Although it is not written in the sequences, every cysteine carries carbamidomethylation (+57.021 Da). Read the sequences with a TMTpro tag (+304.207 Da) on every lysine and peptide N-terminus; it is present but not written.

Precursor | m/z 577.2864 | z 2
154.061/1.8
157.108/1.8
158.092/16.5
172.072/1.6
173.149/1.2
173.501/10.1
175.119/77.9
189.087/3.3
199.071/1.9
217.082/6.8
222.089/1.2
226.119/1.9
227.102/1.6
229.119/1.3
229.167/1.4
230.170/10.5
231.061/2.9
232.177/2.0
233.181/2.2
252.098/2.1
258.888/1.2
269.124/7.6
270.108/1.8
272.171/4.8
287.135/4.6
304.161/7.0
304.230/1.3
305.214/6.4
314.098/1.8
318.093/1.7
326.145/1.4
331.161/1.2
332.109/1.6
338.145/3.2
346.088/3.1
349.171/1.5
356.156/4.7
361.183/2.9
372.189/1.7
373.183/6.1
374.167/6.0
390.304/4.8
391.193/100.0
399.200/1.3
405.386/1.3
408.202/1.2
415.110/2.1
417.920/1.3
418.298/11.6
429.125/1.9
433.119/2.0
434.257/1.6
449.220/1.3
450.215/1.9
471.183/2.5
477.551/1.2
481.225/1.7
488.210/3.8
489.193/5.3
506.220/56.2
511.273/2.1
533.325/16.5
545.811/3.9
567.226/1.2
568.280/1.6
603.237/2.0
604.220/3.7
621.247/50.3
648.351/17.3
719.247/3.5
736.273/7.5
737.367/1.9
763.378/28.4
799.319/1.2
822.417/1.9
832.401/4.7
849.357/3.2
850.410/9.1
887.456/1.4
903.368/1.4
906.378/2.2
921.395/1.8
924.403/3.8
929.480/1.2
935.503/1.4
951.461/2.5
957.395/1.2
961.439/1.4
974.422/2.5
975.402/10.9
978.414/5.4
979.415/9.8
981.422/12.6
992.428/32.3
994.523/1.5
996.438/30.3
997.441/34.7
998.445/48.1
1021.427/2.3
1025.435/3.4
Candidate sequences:
1. LDDDSER 0.60
2. IDDDSER 0.40
Observed mass: 1152.558 Da
What each peak is under the best match: 391.193 = y3 | 175.119 = y1 | 506.220 = y4 | 621.247 = y5 | 763.378 = b4 | 648.351 = b3 | 158.092 = y1-17 | 533.325 = b2 | 418.298 = b1 | 850.410 = b5 | 736.273 = y6 | 304.161 = y2 | 217.082 = internal-SE | 305.214 = intact tag | 373.183 = y3-18 | 374.167 = y3-17 | 489.193 = y4-17 | 390.304 = a1 | 832.401 = b5-18 | 287.135 = y2-17 | 488.210 = y4-18 | 604.220 = y5-17 | 719.247 = y6-17 | 189.087 = internal-SE-28 | 346.088 = internal-DDD | 231.061 = internal-DD | 603.237 = y5-18 | 433.119 = internal-DDDS | 822.417 = a5 | 199.071 = internal-SE-18 | 157.108 = y1-18 | 314.098 = internal-DSE-18 | 318.093 = internal-DDS | 568.280 = p-18(2+) | 332.109 = internal-DSE | 961.439 = b6-18

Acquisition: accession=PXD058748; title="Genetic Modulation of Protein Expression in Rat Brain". The sample was sourced from Rattus norvegicus. The sample: material: whole brain. The protease here was trypsin. Setup: Orbitrap Fusion, HCD.